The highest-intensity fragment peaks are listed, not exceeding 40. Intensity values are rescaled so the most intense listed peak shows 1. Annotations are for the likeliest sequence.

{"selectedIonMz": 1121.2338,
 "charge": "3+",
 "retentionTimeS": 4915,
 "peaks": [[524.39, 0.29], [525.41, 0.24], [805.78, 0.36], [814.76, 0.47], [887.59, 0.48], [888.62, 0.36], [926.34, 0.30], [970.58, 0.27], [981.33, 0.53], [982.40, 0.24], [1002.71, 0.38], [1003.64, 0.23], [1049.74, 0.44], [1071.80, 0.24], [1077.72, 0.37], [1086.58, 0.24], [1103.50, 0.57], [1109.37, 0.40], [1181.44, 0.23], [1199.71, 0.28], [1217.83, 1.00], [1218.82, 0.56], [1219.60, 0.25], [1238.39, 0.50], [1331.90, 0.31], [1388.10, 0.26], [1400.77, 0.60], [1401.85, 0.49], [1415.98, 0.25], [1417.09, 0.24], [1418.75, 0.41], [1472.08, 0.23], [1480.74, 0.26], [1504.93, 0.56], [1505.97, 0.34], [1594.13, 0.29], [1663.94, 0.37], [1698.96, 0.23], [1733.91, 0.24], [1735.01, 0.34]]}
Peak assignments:
887.59 y7
1002.71 y8 +D
1217.83 y10 +SQ
1504.93 y13 +SSL
1733.91 y16 +ASA
981.33 y18++ +KV
1388.10 y26++
1199.71 b11
1238.39 b24++
1480.74 b28++
1086.58 y30-H2O+++
1472.08 b28-H2O++
1003.64 y8 isotope
1505.97 y13 isotope
Leading candidate: SETIRPELSN[+0.9840]ASDKVASASSLSQDEVKELNR (toss-up) or SETIRPELSNASDKVASASSLSQDEVKELNR as its M+1 isotope (long shot) or SETIRPELSNASDKVASASSLSQ[+0.9840]DEVKELNR (long shot) or SETIRPELSNASDKVASASSLSQDEVKELN[+0.9840]R (long shot)
Neutral mass: 3360.680 Da

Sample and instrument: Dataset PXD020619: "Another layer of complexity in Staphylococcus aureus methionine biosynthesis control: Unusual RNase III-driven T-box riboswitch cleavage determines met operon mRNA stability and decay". The sample was sourced from Staphylococcus aureus subsp. aureus str. Newman. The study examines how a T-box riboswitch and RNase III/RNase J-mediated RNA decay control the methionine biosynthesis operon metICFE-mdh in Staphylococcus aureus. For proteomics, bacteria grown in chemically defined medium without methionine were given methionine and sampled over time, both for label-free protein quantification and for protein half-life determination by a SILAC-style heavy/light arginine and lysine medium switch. Glass-bead lysis, TCEP reduction, iodoacetamide alkylation, tryptic in-solution digest, C18 ZipTip desalting; nanoLC (20 cm C18, 180 min acetonitrile gradient) on Orbitrap Elite/Velos Pro, full scan at 60,000 resolution, top-20 CID MS/MS in ion trap. The protease here was trypsin. The technique used to fragment the peptides was CID. The fragment scans are low resolution (about ±0.5 m/z).